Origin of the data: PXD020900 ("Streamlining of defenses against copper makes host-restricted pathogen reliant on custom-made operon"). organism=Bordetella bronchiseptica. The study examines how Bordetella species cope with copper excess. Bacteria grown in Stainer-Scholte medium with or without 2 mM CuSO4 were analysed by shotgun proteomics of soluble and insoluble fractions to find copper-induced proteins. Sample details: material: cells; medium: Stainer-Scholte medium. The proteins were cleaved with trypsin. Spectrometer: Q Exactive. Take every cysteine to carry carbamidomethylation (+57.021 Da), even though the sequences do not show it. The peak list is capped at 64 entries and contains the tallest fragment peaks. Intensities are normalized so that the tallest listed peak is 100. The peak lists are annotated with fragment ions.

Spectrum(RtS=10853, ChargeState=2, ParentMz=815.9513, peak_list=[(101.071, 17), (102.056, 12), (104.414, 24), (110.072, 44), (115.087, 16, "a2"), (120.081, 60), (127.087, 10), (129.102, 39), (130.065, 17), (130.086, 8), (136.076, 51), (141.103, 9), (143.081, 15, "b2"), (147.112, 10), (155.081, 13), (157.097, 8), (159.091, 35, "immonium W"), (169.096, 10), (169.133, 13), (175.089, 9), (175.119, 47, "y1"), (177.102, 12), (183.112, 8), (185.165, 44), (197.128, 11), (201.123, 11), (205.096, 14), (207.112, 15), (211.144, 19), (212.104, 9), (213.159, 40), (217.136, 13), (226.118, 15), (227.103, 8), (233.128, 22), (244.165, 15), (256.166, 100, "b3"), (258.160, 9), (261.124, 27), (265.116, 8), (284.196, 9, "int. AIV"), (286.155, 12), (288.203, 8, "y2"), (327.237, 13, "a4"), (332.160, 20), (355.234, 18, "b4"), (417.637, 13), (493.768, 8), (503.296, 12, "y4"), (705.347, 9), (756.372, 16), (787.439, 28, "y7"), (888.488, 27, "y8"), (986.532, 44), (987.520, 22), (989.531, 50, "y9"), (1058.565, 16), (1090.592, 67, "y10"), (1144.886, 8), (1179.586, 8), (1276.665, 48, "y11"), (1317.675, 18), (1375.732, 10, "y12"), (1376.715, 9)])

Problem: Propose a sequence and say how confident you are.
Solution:
- AAIVWTTTGNLTNIR | very strong